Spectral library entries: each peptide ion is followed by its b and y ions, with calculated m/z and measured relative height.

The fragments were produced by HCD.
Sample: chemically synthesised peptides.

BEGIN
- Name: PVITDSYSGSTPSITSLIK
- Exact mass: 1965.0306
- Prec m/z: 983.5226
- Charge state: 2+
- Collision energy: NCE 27
# Ion m/z	height %	label
147.113	14	y1+
197.128	100	b2+
260.197	10	y2+
310.213	49	b3+
411.260	14	b4+
460.313	7	y4+
526.287	22	b5+
561.361	15	y5+
613.319	8	b6+
858.529	23	y8+
863.415	11	b8+
959.577	7	y9+
1103.631	15	y11+
1190.663	21	y12+
END

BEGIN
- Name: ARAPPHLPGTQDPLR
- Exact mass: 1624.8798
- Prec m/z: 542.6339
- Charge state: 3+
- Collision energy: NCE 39
# Ion m/z	height %	label
175.119	32	y1+
198.621	15	b4++
228.146	5	b2+
247.148	9	b5++
288.203	2	y2+
299.183	36	b3+
315.677	38	b6++
372.219	4	b7++
385.256	100	y3+
396.235	24	b4+
442.235	11	y8++
493.288	16	b5+
500.283	4	y4+
621.323	1	b12++
628.341	6	y5+
630.347	43	b6+
726.391	1	b14++
729.389	7	y6+
743.431	8	b7+
786.410	22	y7+
883.463	66	y8+
996.547	3	y9+
END

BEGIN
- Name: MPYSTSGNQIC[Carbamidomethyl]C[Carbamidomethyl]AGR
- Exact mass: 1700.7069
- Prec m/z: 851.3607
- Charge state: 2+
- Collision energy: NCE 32
# Ion m/z	height %	label
175.119	14	y1+
229.101	14	b2+
232.140	11	y2+
392.164	55	b3+
479.196	12	b4+
623.239	58	y5+
736.323	44	y6+
785.840	17	y14++
1035.446	59	y9+
1122.478	100	y10+
1223.526	62	y11+
1310.558	98	y12+
1473.621	48	y13+
END

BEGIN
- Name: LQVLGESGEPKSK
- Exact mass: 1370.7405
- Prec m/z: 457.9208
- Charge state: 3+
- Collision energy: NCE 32
# Ion m/z	height %	label
147.113	8	y1+
230.150	9	y4++
234.145	22	y2+
242.150	96	b2+
341.218	19	b3+
362.240	6	y3+
366.698	14	y7++
431.219	5	y8++
454.302	2	b4+
459.293	100	y4+
459.730	25	y9++
511.324	2	b5+
516.272	27	y10++
565.806	9	y11++
588.335	3	y5+
613.325	1	b12++
629.836	1	y12++
640.366	1	b6+
645.357	24	y6+
727.398	1	b7+
732.389	48	y7+
784.420	1	b8+
861.431	8	y8+
918.453	71	y9+
1031.537	14	y10+
END

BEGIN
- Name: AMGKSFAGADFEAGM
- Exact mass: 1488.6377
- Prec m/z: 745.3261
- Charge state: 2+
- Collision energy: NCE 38
# Ion m/z	height %	label
150.058	100	y1+
203.085	14	b2+
207.080	77	y2+
260.106	3	b3+
278.117	13	y3+
347.173	3	b7++
388.201	8	b4+
468.716	8	b10++
475.233	11	b5+
622.302	15	b6+
693.339	14	b7+
750.360	10	b8+
821.397	12	b9+
936.424	63	b10+
1083.493	5	b11+
END

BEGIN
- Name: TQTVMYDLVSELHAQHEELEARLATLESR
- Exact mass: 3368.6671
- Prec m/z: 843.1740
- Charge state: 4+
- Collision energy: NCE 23
# Ion m/z	height %	label
175.119	1	y1+
230.114	66	b2+
262.151	8	y2+
303.166	1	y5++
331.161	19	b3+
391.194	2	y3+
430.230	8	b4+
508.796	5	y9++
561.270	4	b5+
618.322	1	y16+++
629.859	1	y11++
664.008	1	y17+++
694.381	1	y12++
701.703	2	y18+++
724.333	1	b6+
744.717	3	y19+++
758.902	1	y13++
773.728	9	y20+++
806.751	7	y21+++
827.431	2	y14++
844.445	9	y22+++
882.788	18	y23+++
891.461	2	y15++
926.979	6	y16++
937.142	38	y24+++
980.822	68	y25+++
995.509	9	y17++
1013.845	37	y26+++
1036.848	1	b27+++
1047.528	100	y27+++
1052.051	3	y18++
1090.214	1	y28+++
1116.572	3	y19++
1160.088	8	y20++
1209.622	4	y21++
1266.164	1	y22++
1323.678	1	y23++
1470.730	1	y25++
END

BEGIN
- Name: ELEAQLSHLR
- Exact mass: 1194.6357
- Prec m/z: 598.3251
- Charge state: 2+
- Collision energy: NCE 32
# Ion m/z	height %	label
175.119	22	y1+
243.134	37	b2+
288.203	18	y2+
313.193	2	y5++
372.177	20	b3+
377.222	2	y6++
412.741	27	y7++
425.262	25	y3+
443.214	2	b4+
477.262	24	y8++
512.294	92	y4+
533.804	11	y9++
571.272	7	b5+
625.378	90	y5+
753.437	70	y6+
824.474	100	y7+
908.447	3	b8+
953.516	93	y8+
END